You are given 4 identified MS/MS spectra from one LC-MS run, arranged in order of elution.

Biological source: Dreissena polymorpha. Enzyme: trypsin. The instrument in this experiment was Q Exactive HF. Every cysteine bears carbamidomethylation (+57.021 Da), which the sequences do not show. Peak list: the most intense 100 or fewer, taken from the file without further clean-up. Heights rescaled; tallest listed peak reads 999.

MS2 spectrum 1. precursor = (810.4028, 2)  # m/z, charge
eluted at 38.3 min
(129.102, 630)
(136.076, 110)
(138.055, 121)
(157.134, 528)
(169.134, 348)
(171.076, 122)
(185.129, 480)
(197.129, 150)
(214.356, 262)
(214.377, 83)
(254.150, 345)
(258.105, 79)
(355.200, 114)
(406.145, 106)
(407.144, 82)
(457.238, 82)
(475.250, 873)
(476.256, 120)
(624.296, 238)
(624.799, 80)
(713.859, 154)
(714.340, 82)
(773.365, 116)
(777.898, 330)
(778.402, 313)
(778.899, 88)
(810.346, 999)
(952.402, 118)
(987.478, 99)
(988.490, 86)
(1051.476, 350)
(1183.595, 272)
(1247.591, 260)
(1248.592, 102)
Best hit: ALSTPVVDM[+15.9949]SQPGSSK
Reliability: fairly high
PTMs: oxidation on M9
Molecular formula: C67H114N18O26S
Intensity explained: 67%
Neutral mass: 1618.791 Da
Peak assignments:
129.102 y1-H2O
157.134 a2
169.134 int(PV-CO)
185.129 b2
197.129 int(PV)
254.150 b3-H2O
355.200 b4-H2O
457.238 y5-H2O
475.250 y5
476.256 y5 isotope
624.296 y12 2+
624.799 y12 2+ isotope
778.402 precursor-CH4SO 2+
778.899 precursor-CH4SO 2+ isotope
952.402 y9
987.478 y10-CH4SO
1051.476 y10
1183.595 y12-CH4SO
1247.591 y12
1248.592 y12 isotope

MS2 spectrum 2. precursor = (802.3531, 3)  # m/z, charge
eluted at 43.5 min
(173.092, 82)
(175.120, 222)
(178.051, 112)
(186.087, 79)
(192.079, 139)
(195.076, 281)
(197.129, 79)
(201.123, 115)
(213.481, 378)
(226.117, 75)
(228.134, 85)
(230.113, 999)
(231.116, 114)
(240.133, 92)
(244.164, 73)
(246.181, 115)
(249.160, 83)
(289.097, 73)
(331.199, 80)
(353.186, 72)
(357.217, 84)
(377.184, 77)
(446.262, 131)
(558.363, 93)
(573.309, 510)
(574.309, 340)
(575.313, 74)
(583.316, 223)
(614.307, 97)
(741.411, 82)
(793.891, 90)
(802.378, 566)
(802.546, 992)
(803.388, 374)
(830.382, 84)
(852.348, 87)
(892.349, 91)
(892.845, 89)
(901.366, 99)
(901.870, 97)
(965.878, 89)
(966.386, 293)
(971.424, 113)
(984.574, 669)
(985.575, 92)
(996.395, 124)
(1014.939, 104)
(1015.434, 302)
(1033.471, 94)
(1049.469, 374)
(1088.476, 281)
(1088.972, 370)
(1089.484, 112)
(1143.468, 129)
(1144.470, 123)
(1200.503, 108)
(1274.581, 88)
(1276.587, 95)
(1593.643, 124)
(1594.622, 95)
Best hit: TQFSSYRDTNGDGFMDHAEVK
Reliability: fairly high
PTMs: none
Molecular formula: C102H149N29O37S
Intensity explained: 25%
Neutral mass: 2404.037 Da
Peak assignments:
230.113 b2
231.116 b2 isotope
246.181 y2
357.217 y3-H2O
377.184 b3
446.262 y4
583.316 y5
971.424 y17 2+
1014.939 y18 2+
1033.471 y9
1088.476 y19 2+
1088.972 y19 2+ isotope
1089.484 y19 2+ 2nd isotope

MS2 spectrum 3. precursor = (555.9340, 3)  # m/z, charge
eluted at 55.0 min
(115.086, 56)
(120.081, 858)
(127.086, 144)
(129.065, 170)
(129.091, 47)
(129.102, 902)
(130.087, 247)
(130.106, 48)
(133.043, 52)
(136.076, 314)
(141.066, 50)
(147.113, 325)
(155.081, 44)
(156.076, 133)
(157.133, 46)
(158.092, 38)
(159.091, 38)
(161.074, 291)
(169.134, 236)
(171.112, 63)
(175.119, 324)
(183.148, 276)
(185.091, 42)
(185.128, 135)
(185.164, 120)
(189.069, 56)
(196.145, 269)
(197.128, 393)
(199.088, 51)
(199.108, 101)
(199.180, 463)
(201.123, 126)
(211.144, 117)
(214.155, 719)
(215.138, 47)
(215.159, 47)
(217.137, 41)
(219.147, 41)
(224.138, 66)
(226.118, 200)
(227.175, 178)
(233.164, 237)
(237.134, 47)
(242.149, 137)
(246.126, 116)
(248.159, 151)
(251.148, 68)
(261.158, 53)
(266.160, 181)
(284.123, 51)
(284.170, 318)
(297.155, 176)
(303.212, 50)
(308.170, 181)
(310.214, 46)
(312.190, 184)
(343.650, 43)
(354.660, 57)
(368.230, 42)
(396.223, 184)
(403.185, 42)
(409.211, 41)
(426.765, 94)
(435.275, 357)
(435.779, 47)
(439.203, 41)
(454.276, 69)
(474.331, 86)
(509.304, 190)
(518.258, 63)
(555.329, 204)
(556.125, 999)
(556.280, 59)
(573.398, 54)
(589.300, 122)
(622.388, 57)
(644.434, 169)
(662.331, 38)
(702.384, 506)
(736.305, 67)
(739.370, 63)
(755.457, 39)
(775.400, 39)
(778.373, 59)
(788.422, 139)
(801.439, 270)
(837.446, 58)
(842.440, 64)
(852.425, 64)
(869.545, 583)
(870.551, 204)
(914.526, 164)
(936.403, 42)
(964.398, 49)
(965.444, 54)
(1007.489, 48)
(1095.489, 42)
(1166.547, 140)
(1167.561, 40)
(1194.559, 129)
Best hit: GMEDRFPMFTAVHK
Reliability: fairly high
PTMs: none
Molecular formula: C74H112N20O20S2
Intensity explained: 25%
Neutral mass: 1664.780 Da
Peak assignments:
120.081 imm(F)
129.102 y1-H2O
130.087 y1-NH3
130.106 y1-H2O isotope
147.113 y1
161.074 a2
189.069 b2
266.160 y2-H2O
284.170 y2
454.276 y4
702.384 y6
736.305 b6
739.370 y12 2+
936.403 a8
964.398 b8

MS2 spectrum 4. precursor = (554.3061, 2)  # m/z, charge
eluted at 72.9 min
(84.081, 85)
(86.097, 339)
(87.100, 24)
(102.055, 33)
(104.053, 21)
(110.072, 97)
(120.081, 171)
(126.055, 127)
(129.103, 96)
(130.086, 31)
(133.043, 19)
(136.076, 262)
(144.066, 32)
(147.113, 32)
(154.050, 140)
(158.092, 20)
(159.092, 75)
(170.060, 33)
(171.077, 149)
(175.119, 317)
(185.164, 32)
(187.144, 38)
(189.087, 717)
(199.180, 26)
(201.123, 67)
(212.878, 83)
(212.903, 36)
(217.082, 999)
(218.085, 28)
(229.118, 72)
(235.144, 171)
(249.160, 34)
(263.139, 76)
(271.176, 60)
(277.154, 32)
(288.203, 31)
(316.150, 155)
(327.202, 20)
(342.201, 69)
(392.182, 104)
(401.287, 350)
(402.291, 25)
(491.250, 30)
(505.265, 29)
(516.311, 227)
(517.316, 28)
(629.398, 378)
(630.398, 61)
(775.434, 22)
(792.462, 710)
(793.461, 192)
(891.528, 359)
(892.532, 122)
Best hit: SEVYLDLLR
Reliability: high
PTMs: none
Molecular formula: C50H82N12O16
Intensity explained: 82%
Neutral mass: 1106.598 Da
Peak assignments:
86.097 imm(L/I)
87.100 imm(L/I) isotope
102.055 imm(E)
136.076 imm(Y)
158.092 y1-NH3
175.119 y1
189.087 a2
201.123 int(EV-CO)
217.082 b2
218.085 b2 isotope
229.118 int(EV)
235.144 int(VY-CO)
249.160 int(YL-CO)
263.139 int(VY)
271.176 y2-NH3
277.154 int(YL)
288.203 y2
316.150 b3
342.201 int(LDL)
392.182 int(EVY)
401.287 y3
402.291 y3 isotope
491.250 int(VYLD)
505.265 int(EVYL)
516.311 y4
517.316 y4 isotope
629.398 y5
630.398 y5 isotope
775.434 y6-NH3
792.462 y6
793.461 y6 isotope
891.528 y7
892.532 y7 isotope